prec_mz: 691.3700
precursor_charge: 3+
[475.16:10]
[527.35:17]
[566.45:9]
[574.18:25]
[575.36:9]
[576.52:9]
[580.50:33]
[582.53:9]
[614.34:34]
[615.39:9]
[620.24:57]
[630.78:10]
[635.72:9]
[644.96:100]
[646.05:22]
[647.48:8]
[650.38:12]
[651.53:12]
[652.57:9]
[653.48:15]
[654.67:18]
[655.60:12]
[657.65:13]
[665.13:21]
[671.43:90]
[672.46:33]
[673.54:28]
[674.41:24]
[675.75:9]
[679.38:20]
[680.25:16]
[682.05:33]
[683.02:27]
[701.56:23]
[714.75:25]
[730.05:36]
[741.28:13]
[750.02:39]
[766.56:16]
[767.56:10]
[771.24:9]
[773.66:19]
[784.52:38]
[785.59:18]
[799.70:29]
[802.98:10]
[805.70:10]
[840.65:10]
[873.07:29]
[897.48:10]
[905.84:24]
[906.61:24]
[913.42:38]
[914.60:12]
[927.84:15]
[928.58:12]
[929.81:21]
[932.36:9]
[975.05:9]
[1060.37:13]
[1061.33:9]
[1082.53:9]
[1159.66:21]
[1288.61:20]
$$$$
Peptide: DVLM(ox)VADGDKVEIGSPLVAK
Assignment confidence: near certain, 99%
Modifications: oxidation on M4
Molecular formula: C90H154N22O31S
Calculated monoisotopic mass: 2071.0871 Da
Share of listed intensity explained: 60%
Precursor neutral mass: 2071.088 Da
Residues the ladder does not order: D1-V2, A6-D9, P16-V18, A19-K20
Identified fragments:
527.35  y5
614.34  y6
671.43  y7
784.52  y8
913.42  y9
750.02  y15++
799.70  y16++
873.07  y17++
929.81  y18++
620.24  y18+++
475.16  b4
574.18  b5
932.36  b9
1060.37  b10
1159.66  b11
580.50  b11++
1288.61  b12
644.96  b12++
701.56  b13++
730.05  b14++
773.66  b15++
927.84  b18++
575.36  b5 iso1
615.39  y6 iso1
672.46  y7 iso1
785.59  y8 iso1
914.60  y9 iso1
1061.33  b10 iso1

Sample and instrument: The study covers Bathymodiolus thermophilus and Bathymodiolus azoricus. Sample conditions: material: gill tissue. Digested with trypsin. Fragment tolerance: 0.5 m/z.